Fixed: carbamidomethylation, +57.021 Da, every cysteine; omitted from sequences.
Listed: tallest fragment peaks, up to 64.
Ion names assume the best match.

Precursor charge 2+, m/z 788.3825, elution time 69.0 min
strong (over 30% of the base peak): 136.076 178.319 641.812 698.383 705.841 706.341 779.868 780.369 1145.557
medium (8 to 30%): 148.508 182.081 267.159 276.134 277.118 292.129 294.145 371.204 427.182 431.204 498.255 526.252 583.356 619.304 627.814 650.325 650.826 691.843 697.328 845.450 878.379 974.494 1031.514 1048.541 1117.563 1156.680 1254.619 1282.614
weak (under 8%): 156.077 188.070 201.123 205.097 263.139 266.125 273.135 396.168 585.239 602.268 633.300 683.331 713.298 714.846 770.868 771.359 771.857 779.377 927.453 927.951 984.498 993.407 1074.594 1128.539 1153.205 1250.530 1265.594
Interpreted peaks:
y2 +QF 294.145
y3 +H 431.204
y5 +GN 602.268
y7 +FE 878.379
y8 +D 993.407
b3 +RVD 371.204
b5 +LV 583.356
b6 +D 698.383
b7 +F 845.450
b8 +E 974.494
b9 +G 1031.514
b10 +N 1145.557
b11 +H 1282.614
b11^2+ 641.812
b12^2+ +Q 705.841
y2-H2O 276.134
y2-NH3 277.118
y5-NH3 585.239
y6-H2O 713.298
b10-NH3 1128.539
b11-NH3 1265.594
b11-NH3^2+ 633.300
b12-NH3^2+ 697.328
a10 1117.563
a11 1254.619
prec-H2O^2+ 779.377
prec-NH3^2+ 779.868
int. HQ 266.125
b12^2+ isotope 706.341
prec-NH3^2+ isotope 780.369
Possible peptides:
1. RVDLVDFEGNHQF (near certain)
Molecular formula: C70H102N20O22; Precursor mass error: +1.7 ppm; Share of listed intensity explained: 56%; Backbone bonds with an ion: 9 of 12; Organism: Homo sapiens; Stretches of unproven order: R1-D3, L4-V5

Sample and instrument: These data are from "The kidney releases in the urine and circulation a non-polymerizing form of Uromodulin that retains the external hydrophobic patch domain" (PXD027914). Organism(s): Homo sapiens. Conditions of this sample: method: Orbitrap Fusion Lumos, chymotrypsin digest, EThcD. Digest: chymotrypsin. Fragmented using HCD.